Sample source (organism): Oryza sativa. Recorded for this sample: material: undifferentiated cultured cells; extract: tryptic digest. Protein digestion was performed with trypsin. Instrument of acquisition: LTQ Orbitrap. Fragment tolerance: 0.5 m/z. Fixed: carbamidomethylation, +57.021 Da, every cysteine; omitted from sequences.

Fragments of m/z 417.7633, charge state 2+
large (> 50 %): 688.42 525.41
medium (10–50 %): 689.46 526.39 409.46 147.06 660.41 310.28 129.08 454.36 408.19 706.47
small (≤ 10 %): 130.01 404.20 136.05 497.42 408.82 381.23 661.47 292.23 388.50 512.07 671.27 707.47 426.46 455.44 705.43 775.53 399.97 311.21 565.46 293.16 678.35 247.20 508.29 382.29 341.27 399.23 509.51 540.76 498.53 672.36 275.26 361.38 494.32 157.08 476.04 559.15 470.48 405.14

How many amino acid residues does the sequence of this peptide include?
7 amino acid residues.

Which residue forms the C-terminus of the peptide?
Lysine, K.

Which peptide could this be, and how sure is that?
RLALAYK [0.99]

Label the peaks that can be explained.
129.08 = y1-H2O or a1, 136.05 = immonium Y, 147.06 = y1, 292.23 = y2-H2O, 310.28 = y2, 341.27 = b3, 381.23 = y3, 382.29 = y3+i, 408.82 = precursor-H2O²⁺, 454.36 = b4, 455.44 = b4+i, 497.42 = a5, 508.29 = b5-NH3, 525.41 = b5, 526.39 = b5+i, 565.46 = y5, 660.41 = a6 or y6-H2O, 678.35 = y6, 688.42 = b6, 689.46 = b6+i

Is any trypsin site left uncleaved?
The sequence shows 1: after R1.

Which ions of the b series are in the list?
b3, b4, b5 and b6.

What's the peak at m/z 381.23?
The peak at m/z 381.23 is assigned to y3, which represents the last 3 residues (AYK), charge 1+.

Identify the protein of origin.
Carbamoyl phosphate synthase arginine-specific large chain, chloroplastic (CARB, B9EXM2), residues 1116 to 1122 (not unique: other genes encoding it, 1).